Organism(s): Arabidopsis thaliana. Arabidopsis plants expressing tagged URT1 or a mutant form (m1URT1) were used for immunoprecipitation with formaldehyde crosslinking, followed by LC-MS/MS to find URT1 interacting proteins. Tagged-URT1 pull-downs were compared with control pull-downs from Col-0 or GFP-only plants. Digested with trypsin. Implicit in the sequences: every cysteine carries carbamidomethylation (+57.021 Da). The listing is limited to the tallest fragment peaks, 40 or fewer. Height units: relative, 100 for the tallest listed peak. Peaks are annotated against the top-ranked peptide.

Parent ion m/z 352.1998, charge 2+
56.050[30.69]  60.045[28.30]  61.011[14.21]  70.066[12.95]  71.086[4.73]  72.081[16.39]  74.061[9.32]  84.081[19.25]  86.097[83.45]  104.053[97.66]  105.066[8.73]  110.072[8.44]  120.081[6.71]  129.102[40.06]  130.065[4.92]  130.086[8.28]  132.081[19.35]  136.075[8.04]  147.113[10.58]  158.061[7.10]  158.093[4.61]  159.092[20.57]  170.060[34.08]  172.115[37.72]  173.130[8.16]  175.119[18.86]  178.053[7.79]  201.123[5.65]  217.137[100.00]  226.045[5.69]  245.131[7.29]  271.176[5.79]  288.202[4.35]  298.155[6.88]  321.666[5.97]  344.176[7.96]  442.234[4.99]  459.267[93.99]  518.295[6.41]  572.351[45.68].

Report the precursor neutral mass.
Take the m/z, subtract 1.00728, multiply what remains by 2, and you get 702.385 Da.

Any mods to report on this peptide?
No modifications to list.

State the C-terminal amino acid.
R (arginine).

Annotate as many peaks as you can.
175.12 [y1+ +R], 459.27 [y5+], 572.35 [y6+ +I], 245.13 [b2+ +MI], 158.09 [y1-NH3+], 442.23 [y5-NH3+], 217.14 [a2+], 72.08 [immonium V], 86.10 [immonium L/I], 104.05 [immonium M]

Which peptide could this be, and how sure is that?
MIGGVAR (0.85)